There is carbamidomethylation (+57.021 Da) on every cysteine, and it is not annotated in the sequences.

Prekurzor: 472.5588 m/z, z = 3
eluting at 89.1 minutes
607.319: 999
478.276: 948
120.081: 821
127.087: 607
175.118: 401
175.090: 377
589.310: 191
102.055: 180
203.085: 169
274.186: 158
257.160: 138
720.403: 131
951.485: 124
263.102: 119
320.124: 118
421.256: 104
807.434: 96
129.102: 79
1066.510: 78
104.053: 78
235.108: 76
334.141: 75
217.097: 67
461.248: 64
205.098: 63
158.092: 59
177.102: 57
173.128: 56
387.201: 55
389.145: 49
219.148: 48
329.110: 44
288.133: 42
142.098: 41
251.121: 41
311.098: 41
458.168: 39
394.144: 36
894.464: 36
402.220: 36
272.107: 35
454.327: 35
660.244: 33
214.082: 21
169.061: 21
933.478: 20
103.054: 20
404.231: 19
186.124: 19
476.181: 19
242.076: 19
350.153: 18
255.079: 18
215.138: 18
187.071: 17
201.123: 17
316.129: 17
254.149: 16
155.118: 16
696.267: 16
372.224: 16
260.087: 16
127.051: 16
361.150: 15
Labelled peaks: 607.319: y5, 478.276: y4, 120.081: immonium F, 175.118: y1, 175.090: a2, 589.310: y5-18, 102.055: immonium E, 203.085: b2, 274.186: y2, 257.160: y2-17, 720.403: y6, 951.485: y9, 263.102: int FD, 320.124: int FDG, 421.256: y3, 807.434: y7, 1066.510: y10, 104.053: immonium M, 235.108: int FD-28, 334.141: int EGF, 461.248: y4-17, 205.098: int GF, 158.092: y1-17, 177.102: int GF-28, 173.128: int SI-28, 394.144: int MFD, 894.464: y8, 169.061: int EG-18, 933.478: y9-18, 404.231: y3-17, 242.076: int DGS-18, 350.153: b3, 187.071: int EG, 201.123: int SI, 316.129: int EGF-18, 696.267: b7, 260.087: int DGS
Candidate sequences:
#1 AMFDGSSIEGFVR (confidence 99%)
Modifications: none
Precursor mass error: -0.4 ppm
Intensity explained: 80%
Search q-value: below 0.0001
Precursor neutral mass: 1414.655 Da
Order not fixed by the main ion series: A1-M2

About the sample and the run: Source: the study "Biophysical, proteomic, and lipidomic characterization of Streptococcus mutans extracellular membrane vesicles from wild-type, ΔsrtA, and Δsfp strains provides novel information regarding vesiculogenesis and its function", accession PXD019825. The sample comes from Streptococcus mutans serotype C. The proteins underwent trypsin digestion. Source instrument: Q Exactive HF.